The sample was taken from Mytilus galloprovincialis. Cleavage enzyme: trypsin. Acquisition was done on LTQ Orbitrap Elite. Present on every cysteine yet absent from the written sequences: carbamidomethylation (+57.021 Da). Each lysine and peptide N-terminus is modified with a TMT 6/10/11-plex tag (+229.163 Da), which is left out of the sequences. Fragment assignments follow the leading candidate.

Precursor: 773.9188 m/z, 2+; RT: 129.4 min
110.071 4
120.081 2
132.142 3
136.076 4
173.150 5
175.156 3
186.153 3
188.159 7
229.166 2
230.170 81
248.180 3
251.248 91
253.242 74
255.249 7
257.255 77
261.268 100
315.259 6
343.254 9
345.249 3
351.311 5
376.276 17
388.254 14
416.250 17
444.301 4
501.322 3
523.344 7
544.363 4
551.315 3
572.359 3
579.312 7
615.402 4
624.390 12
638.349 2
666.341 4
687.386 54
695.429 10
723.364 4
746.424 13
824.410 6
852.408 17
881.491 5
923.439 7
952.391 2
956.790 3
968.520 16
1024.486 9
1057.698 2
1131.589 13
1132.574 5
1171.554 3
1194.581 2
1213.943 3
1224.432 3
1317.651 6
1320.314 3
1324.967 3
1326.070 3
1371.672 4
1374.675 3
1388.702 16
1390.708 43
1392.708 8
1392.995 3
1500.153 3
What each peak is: 120.081 imm F; 136.076 imm Y; 230.170 intact tag; 376.276 y_1; 388.254 a_1; 416.250 b_1; 523.344 y_2; 551.315 a_2; 579.312 b_2; 624.390 y_3; 638.349 a_3; 666.341 b_3; 695.429 y_4; 723.364 b_4; 824.410 a_5; 852.408 b_5; 881.491 y_6; 923.439 b_6; 968.520 y_7; 1024.486 b_7; 1131.589 y_8; 1171.554 b_8
Match: WYSGEATFK
Reliability: 0.99
Could also be: -
Elemental formula: C68[13C]8H109N13[15N]2O19
Calculated monoisotopic mass: 1545.8233 Da
Share of listed intensity explained: 30%
Cleavages seen: 8 of 8
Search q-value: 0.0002
From protein: Ig-like domain-containing protein (MGAL_10B014430, A0A8B6GQQ8)
Protein's organism: Mytilus galloprovincialis
Measured neutral mass: 1545.823 Da
Order not fixed by the main ion series: none